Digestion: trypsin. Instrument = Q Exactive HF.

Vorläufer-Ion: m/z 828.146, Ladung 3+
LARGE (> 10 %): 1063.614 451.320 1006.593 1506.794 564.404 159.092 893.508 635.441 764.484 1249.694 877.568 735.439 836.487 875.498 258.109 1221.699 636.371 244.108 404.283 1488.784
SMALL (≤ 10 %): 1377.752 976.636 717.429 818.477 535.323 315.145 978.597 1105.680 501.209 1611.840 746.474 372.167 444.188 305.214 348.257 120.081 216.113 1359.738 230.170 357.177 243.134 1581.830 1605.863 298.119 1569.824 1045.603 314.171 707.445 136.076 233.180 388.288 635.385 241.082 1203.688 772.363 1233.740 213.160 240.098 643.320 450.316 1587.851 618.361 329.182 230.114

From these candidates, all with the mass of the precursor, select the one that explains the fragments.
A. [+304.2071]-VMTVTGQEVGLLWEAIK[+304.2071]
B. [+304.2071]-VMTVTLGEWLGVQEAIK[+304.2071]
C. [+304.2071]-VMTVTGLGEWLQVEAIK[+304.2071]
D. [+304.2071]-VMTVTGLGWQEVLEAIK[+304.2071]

D, i.e. [+304.2071]-VMTVTGLGWQEVLEAIK[+304.2071].

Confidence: 0.99
Identified fragments: W immonium = 159.092; int. VL = 213.160; int. GW-CO = 216.113; int. QE-CO = 230.114; int. QE-H2O = 240.098; int. LE = 243.134; int. GW = 244.108; int. QE = 258.109; cleaved tag = 305.214; int. LEA = 314.171; int. WQ = 315.145; int. TGLG = 329.182; int. QEV = 357.177; int. GWQ = 372.167; b1 = 404.283; int. WQE = 444.188; y1 = 451.320; int. GWQE = 501.209; b2 = 535.323; y2 = 564.404; b3-H2O = 618.361; y3 = 635.441; b3 = 636.371; a4 = 707.445; b4-H2O = 717.429; b4 = 735.439; y4-H2O = 746.474; y4 = 764.484; b5-H2O = 818.477; b5 = 836.487; b6-H2O = 875.498; y5 = 877.568; b6 = 893.508; y6 = 976.636; a7 = 978.597; b7 = 1006.593; b8-H2O = 1045.603; b8 = 1063.614; y7 = 1105.680; a9 = 1221.699; y8 = 1233.740; b9 = 1249.694; b10-H2O = 1359.738; b10 = 1377.752; b11-H2O = 1488.784; b11 = 1506.794; b12-H2O = 1587.851; b12 = 1605.863